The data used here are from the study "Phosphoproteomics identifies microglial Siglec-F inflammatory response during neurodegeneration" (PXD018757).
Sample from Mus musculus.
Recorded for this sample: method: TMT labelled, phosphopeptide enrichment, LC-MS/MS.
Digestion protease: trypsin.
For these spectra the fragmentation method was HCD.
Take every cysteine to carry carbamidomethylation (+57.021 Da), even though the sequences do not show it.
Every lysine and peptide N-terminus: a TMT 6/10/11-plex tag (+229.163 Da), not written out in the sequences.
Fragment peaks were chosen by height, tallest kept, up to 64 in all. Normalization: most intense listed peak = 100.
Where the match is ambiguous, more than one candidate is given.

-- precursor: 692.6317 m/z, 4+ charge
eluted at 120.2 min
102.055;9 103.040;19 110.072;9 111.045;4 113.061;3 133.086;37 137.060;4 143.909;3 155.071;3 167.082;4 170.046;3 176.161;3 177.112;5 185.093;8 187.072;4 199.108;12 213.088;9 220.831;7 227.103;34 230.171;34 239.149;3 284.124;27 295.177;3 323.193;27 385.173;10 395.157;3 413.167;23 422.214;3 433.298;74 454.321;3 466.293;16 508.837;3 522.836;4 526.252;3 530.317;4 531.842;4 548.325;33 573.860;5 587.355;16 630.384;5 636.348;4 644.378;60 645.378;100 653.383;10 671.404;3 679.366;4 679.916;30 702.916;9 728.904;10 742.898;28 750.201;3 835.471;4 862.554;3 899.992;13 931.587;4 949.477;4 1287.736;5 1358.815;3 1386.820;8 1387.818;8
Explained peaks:
433.298 y2
548.325 y3
645.378 y4
323.193 y4++
862.554 b3
636.348 b6++
742.898 b8++
530.317 y3-H2O
931.587 b4-H3PO4
466.293 b4-H3PO4++
522.836 b5-H3PO4++
587.355 b6-H3PO4++
1287.736 b7-H3PO4
644.378 b7-H3PO4++
1386.820 b8-H3PO4
835.471 b11-H3PO4++
899.992 b12-H3PO4++
185.093 internal PD-CO
187.072 internal EG
199.108 internal PE-CO
213.088 internal PD
227.103 internal PE
284.124 internal PEG
413.167 internal PEGE
526.252 internal PEGEL
102.055 E immonium
230.171 intact tag
1387.818 b8-H3PO4 isotope
Likeliest peptide: KQFS[Phospho]LENVPEGELLPDGK
Assignment confidence: confident, 99%
Also possible: n/a
Molecular formula: C113[13C]12H203N25[15N]3O39P | Theoretical neutral mass: 2766.4813 Da | Error: +5.9 ppm | Bonds covered: 6 of 17 | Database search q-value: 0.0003 | Observed mass: 2766.498 Da | Order taken from the database: K1-F3, S4-E6, N7-V8, P9-L14, G17-K18